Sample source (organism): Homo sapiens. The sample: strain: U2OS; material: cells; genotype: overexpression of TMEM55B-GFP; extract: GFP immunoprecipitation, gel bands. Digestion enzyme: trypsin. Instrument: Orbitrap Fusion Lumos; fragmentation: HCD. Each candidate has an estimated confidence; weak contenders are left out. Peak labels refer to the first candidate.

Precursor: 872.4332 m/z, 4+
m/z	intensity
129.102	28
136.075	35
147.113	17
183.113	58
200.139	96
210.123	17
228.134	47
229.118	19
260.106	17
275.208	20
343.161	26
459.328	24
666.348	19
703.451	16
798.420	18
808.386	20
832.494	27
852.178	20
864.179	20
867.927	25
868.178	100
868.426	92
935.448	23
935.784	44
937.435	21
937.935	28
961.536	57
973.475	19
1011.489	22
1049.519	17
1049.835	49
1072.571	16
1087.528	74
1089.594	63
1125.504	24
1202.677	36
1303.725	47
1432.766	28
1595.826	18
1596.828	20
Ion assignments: [(147.11, "y1 +K"), (275.21, "y2 +K"), (459.33, "y4 +AL"), (703.45, "y6 +LM"), (832.49, "y7 +E"), (961.54, "y8 +E"), (1089.59, "y9 +Q"), (1202.68, "y10 +L"), (1303.73, "y11 +T"), (1432.77, "y12 +E"), (1595.83, "y13 +Y"), (798.42, "y13++"), (935.45, "y23+++"), (228.13, "b2 +QV"), (129.10, "y1-H2O"), (1072.57, "y9-NH3"), (210.12, "b2-H2O"), (666.35, "b6-NH3"), (937.44, "b16-H2O++"), (937.94, "b16-NH3++"), (200.14, "a2"), (867.93, "p-H2O++++"), (868.18, "p-NH3++++"), (229.12, "int(LD)"), (260.11, "int(MQ)"), (343.16, "int(LDN)"), (136.08, "Y immonium"), (868.43, "p-NH3++++ isotope"), (935.78, "y23+++ isotope"), (1596.83, "y13 isotope")]
First choice: QVLDNLTM(+15.99)EKSDLEMQYETLQEELMALKK
Confidence: about even
Competing matches: QVLDNLTMEKSDLEM(+15.99)QYETLQEELMALKK [about even]
Protein: Keratin, type I cytoskeletal 9 (KRT9, P35527)
Protein's organism: Homo sapiens